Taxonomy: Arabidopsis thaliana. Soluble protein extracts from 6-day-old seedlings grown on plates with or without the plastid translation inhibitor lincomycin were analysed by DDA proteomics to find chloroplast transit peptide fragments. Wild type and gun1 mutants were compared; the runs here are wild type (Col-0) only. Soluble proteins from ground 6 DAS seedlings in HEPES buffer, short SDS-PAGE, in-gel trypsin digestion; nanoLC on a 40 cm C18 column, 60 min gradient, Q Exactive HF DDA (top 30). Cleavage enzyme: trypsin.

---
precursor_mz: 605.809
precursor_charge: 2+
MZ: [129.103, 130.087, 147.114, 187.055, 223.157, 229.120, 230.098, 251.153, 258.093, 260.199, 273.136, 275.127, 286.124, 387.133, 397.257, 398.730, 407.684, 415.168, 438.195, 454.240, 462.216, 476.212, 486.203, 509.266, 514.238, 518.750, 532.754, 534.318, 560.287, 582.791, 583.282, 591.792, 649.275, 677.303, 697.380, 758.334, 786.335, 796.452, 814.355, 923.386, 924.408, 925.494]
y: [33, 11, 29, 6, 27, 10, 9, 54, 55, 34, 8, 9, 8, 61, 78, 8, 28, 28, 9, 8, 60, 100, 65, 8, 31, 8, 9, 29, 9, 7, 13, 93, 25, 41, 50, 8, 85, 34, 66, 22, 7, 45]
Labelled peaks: -
ID: not identified
Neutral mass: 1209.603 Da